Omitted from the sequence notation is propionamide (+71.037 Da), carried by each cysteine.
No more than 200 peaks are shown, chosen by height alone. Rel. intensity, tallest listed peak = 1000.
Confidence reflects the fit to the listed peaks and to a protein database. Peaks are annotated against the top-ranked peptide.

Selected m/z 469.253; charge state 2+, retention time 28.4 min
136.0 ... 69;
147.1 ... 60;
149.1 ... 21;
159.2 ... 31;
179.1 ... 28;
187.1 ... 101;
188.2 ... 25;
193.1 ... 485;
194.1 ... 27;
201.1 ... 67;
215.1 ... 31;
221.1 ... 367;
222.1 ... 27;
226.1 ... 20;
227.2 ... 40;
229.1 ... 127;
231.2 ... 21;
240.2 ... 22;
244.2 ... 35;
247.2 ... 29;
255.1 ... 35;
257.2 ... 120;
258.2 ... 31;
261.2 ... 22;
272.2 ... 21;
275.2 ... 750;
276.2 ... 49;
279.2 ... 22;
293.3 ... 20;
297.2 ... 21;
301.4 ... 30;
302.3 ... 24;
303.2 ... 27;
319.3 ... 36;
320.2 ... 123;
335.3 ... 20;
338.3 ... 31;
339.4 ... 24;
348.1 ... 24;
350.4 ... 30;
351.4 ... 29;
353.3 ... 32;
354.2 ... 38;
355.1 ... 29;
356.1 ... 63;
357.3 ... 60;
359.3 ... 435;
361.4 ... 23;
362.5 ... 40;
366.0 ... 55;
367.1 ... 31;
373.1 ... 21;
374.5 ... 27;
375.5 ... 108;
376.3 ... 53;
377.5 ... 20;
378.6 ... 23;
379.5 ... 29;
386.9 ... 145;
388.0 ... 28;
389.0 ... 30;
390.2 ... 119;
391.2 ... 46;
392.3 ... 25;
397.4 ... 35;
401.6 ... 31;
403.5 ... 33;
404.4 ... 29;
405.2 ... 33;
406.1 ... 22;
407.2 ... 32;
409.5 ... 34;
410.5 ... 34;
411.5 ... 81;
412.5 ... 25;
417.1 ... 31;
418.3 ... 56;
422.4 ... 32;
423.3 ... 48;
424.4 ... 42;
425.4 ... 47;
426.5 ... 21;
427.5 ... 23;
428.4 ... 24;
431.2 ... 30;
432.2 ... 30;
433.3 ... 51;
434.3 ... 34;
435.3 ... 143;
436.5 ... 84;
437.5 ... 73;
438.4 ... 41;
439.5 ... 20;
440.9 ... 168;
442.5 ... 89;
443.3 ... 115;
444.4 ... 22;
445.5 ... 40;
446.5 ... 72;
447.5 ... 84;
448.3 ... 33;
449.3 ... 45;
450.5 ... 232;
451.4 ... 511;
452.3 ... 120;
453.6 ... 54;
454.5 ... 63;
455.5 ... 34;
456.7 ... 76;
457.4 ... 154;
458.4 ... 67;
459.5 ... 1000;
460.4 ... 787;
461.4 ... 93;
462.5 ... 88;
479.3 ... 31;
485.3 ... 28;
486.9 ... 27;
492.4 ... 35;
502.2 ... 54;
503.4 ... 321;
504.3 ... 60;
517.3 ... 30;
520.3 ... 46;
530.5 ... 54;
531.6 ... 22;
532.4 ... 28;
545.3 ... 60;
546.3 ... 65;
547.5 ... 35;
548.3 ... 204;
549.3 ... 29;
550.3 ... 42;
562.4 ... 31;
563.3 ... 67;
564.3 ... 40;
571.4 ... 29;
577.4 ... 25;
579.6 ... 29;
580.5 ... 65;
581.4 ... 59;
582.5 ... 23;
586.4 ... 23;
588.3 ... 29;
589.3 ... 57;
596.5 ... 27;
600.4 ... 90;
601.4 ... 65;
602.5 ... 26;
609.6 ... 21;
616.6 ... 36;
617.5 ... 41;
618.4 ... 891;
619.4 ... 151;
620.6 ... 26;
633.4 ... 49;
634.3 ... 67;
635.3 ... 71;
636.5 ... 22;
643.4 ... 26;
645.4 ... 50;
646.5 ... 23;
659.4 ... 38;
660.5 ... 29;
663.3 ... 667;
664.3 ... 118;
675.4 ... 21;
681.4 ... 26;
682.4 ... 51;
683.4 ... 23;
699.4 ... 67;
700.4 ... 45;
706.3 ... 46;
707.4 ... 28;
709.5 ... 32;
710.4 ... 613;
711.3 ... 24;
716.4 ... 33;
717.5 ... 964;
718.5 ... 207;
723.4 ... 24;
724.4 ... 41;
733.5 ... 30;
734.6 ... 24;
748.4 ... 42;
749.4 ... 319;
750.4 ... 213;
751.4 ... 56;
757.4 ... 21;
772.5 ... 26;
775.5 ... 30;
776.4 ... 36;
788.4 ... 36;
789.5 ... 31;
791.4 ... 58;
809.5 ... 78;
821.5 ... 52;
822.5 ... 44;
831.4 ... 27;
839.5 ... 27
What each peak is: 275.2 y2 +KK | 390.2 y3 +D | 503.4 y4 +I | 618.4 y5 +D | 717.5 y6 +V | 359.3 y6^2 | 440.9 y7^2 +Y | 221.1 b2 +GY | 320.2 b3 +V | 435.3 b4 +D | 548.3 b5 +I | 663.3 b6 +D | 791.4 b7 +K | 257.2 y2-H2O | 600.4 y5-H2O | 193.1 a2 | 504.3 y4 iso1 | 549.3 b5 iso1 | 619.4 y5 iso1 | 664.3 b6 iso1 | 718.5 y6 iso1
Plausible peptides:
1. GYVDIDKK | confident
PTMs: none | Molecular formula: C42H68N10O14 | Explained intensity: 37% | Cleavages seen: 7 of 7 | Protein match: UDP-N-acetylglucosamine 1-carboxyvinyltransferase (murA, Q18CL1) | Protein positions: 403-410 | Organism: Clostridioides difficile | Measured neutral mass: 936.491 Da | Residues whose order the peaks leave open: none

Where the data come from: The sample under study is from Clostridioides difficile 630. The sample: strain: 630Δerm; material: cells; extract: cytosolic protein fraction; medium: brain heart infusion (BHI) complex medium; time: late exponential phase; internal standard: 15N-labelled cells grown on 15N-CDCM. Protein cleavage by trypsin. The measurements used LTQ Orbitrap Velos as the mass spectrometer and CID for fragmentation. Fragment m/z values are accurate only to about 0.5.